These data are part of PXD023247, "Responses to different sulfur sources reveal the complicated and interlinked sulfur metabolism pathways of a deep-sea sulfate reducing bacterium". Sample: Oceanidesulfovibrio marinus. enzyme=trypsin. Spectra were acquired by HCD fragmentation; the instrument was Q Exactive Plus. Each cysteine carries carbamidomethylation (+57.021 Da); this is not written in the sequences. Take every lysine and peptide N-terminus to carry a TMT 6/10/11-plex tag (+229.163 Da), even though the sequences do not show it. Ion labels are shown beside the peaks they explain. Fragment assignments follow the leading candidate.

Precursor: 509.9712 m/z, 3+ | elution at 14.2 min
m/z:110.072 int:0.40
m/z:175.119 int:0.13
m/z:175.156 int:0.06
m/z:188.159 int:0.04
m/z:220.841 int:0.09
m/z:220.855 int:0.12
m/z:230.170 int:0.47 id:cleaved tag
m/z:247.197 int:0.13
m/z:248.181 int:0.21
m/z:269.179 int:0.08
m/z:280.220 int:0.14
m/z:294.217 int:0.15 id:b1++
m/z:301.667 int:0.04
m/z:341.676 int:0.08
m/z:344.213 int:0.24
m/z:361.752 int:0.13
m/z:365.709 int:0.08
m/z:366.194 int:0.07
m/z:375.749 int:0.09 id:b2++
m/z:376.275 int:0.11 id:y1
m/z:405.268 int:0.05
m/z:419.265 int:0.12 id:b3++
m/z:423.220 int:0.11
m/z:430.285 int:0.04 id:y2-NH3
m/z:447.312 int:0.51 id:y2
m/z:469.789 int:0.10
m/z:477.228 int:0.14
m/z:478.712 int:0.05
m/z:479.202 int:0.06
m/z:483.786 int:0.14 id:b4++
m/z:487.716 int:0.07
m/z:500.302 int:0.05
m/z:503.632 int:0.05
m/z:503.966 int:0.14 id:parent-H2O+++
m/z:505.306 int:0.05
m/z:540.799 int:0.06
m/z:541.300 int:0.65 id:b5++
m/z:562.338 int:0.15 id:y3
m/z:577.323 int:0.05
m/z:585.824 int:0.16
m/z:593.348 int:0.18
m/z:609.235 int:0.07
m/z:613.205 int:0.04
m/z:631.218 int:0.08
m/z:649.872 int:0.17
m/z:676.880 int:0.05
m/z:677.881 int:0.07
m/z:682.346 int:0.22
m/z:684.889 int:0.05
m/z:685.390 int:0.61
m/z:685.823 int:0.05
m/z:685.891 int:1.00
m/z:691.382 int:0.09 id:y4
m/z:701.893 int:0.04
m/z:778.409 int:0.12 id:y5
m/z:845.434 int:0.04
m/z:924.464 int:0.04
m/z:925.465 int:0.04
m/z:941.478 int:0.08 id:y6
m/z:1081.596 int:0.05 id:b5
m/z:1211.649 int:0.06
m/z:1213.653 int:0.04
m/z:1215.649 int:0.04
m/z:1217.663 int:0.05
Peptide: KYSEDAK
Estimated probability: 0.99
Runners-up: none in contention
Chemical formula: C60[13C]12H117N12[15N]3O20
Calculated monoisotopic mass: 1526.8913 Da
Bonds covered: 6 of 6
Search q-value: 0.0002
Order taken from the database: none